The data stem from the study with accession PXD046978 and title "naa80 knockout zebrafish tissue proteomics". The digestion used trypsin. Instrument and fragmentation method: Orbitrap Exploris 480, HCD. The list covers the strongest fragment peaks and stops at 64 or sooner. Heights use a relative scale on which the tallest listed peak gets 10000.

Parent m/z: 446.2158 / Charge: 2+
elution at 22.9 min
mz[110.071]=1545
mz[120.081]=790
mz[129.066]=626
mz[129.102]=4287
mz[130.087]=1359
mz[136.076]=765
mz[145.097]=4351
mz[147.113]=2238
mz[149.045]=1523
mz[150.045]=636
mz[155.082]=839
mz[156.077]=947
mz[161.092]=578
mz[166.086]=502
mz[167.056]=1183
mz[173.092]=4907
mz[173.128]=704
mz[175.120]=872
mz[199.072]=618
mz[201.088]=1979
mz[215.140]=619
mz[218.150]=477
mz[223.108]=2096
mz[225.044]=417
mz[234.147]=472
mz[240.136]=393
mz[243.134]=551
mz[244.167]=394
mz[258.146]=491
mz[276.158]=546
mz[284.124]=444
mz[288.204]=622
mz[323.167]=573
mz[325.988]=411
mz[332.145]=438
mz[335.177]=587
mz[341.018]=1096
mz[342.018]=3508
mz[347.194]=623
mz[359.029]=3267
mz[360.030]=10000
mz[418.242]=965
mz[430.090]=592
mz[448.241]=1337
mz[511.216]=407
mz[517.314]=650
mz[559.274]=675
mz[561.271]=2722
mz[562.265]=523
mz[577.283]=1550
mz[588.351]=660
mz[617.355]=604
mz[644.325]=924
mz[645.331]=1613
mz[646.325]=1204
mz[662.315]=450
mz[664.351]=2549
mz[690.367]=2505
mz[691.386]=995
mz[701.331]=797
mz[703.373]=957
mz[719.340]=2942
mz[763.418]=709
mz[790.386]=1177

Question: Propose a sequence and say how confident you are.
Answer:
1. TAGTPEGMK | 99%

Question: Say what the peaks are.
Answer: 129.102 is y1-H2O, 130.087 is y1-NH3, 145.097 is a2, 147.113 is y1, 155.082 is b2-H2O, 173.092 is b2, 284.124 is internal PEG, 335.177 is y3, 561.271 is y5, 662.315 is y6, 701.331 is y7-H2O, 719.340 is y7

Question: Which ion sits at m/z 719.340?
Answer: The signal at m/z 719.340 is annotated y7: the last 7 residues (GTPEGMK), charge 1+.